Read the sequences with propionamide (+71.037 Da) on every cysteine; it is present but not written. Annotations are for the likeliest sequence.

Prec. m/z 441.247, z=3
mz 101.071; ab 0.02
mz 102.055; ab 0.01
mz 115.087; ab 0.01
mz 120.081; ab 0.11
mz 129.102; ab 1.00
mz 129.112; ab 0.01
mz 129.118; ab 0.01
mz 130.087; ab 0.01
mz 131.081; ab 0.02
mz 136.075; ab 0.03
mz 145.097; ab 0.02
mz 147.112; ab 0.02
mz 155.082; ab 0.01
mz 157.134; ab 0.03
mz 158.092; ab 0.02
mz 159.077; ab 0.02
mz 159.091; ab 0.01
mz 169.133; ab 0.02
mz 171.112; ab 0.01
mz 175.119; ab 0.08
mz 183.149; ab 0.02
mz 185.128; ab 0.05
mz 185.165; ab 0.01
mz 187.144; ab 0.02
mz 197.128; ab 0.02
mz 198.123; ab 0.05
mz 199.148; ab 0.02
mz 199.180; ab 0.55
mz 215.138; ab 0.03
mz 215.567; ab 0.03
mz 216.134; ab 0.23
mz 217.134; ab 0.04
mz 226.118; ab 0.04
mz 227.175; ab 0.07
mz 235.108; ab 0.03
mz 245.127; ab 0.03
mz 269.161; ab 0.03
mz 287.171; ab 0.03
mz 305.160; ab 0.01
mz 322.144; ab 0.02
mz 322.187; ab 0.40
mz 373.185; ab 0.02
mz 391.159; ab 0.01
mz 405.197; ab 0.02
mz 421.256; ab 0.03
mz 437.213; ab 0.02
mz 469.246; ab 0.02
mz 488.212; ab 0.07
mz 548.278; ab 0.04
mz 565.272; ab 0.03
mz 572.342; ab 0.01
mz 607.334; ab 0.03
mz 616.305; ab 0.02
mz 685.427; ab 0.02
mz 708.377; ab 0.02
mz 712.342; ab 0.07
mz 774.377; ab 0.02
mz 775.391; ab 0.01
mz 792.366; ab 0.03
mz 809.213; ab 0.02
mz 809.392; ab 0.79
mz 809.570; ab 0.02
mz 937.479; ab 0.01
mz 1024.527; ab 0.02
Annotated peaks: 101.071: immonium Q, 120.081: immonium F, 129.112: immonium R, 131.081: int AS-CO, 157.134: int IA-CO, 158.092: y1-NH3, 159.077: int AS, 175.119: y1, 185.128: int IA, 198.123: int SK-H2O, 199.180: a2, 216.134: int SK, 217.134: int PF-CO, 227.175: b2, 245.127: int PF, 269.161: int ASK-H2O, 287.171: int ASK, 305.160: y2-NH3, 322.187: y2, 373.185: int PFQ, 391.159: int FQD, 405.197: y6(2+), 437.213: y3, 469.246: y7(2+), 488.212: int PFQD, 548.278: y9(2+), 565.272: y4, 712.342: y5, 792.366: y6-NH3, 809.392: y6, 937.479: y7, 1024.527: y8
Sequence: LIASKPFQDFR
Est. probability: 99%
Lower-ranked matches: -
Formula: C62H96N16O16 | Monoisotopic mass: 1320.7190 Da | Matched intensity: 65% | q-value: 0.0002 | Precursor neutral mass: 1320.719 Da

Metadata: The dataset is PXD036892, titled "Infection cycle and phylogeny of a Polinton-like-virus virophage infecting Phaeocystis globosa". Sample conditions: method: Q Exactive HF. Proteolysis was carried out with trypsin. Precursor fragmentation: HCD.